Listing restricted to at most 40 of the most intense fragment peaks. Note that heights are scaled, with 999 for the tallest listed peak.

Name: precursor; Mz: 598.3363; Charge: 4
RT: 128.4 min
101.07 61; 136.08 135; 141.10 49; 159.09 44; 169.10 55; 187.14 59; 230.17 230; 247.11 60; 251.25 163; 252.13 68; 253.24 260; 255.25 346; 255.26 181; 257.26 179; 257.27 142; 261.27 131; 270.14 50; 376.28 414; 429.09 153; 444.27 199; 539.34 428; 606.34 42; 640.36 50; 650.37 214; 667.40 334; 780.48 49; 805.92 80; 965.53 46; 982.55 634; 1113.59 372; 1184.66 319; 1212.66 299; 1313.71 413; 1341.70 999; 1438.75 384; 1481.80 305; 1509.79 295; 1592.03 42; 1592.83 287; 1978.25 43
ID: [TMT6plex]-VN[Deamidated]GRPLDMVEPATLQYK[TMT6plex] [very high, 98%]
PTMs: a TMT 6/10/11-plex tag on the N-terminus, deamidation on N2 and a TMT 6/10/11-plex tag on K17
Molecular formula: C101[13C]8H178N24[15N]2O31S
Share of listed intensity explained: 79%
Backbone bonds with an ion: 11 of 16
Order taken from the database: V1-N2, G3-D7
Fragment ions:
m/z 376.28: y1 +K[TMT6plex]
m/z 539.34: y2 +Y
m/z 667.40: y3 +Q
m/z 780.48: y4 +L
m/z 444.27: b2 +[TMT6plex]-VN[Deamidated]
m/z 982.55: b7
m/z 1113.59: b8 +M
m/z 1212.66: b9 +V
m/z 1341.70: b10 +E
m/z 1438.75: b11 +P
m/z 1509.79: b12 +A
m/z 805.92: b13^2+ +T
m/z 650.37: y3-NH3
m/z 640.36: b4-NH3
m/z 965.53: b7-NH3
m/z 1592.83: b13-H2O
m/z 1184.66: a9
m/z 1313.71: a10
m/z 1481.80: a12
m/z 141.10: internal-PA-CO
m/z 169.10: internal-PA
m/z 252.13: internal-PAT-H2O
m/z 270.14: internal-PAT
m/z 101.07: imm Q
m/z 136.08: imm Y
m/z 230.17: tag ion

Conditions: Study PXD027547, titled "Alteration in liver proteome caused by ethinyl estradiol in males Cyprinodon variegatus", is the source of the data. The sample derives from Cyprinodon variegatus. Recorded for this sample: run type: fraction series; material: liver; sex: male; TMT mix: 5 ethinyl estradiol 100 ng/L pools and 5 solvent control (DMSO) pools; time: 7 days exposure. Digestion was done with trypsin. Note that the instrument was LTQ Orbitrap Elite.